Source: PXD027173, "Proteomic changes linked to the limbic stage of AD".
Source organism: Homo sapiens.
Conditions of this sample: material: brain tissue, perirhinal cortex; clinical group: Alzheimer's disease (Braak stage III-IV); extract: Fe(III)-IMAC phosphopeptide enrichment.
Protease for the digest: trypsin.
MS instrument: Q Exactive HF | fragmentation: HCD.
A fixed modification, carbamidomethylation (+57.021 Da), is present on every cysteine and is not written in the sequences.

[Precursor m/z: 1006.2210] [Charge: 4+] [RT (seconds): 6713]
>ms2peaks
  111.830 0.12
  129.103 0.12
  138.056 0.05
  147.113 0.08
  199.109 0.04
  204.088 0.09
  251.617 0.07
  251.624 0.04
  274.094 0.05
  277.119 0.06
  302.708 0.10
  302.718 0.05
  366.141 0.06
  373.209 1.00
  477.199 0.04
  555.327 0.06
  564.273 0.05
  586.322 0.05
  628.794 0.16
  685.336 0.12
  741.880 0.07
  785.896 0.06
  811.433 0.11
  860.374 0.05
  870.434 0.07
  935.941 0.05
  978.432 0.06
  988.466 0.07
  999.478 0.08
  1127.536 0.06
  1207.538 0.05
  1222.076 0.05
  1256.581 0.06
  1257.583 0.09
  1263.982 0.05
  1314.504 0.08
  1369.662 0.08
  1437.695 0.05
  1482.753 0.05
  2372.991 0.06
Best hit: KQQGLEDAEQELLSDDASSVSQIQSQTQS(ph)PQNVPEK
Confidence in the match: 90%
Modifications: phosphorylation on S29
Calculated monoisotopic mass: 4020.8437 Da
Backbone bonds with an ion: 14 of 35
From protein: Gamma-adducin (ADD3, Q9UEY8)
Position in protein: 572-607
Precursor neutral mass: 4020.855 Da
Order not fixed by the main ion series: K1-L5, E6-A8, S14-A17, S18-Q26, T27-Q28, P30-Q31, N32-V33, P34-E35
Marked peaks:
ion	m/z
y3	373.209
b11++	628.794
b12++	685.336
y1-H2O	129.103
y7	811.433
b11 M+1	1257.583
b9	999.478
y1	147.113
b12	1369.662
b13++	741.880
b8	870.434
y8	978.432
b11	1256.581
b10	1127.536
b5	555.327
b10++	564.273
b17++	935.941
b13	1482.753
y10	1207.538
y5	586.322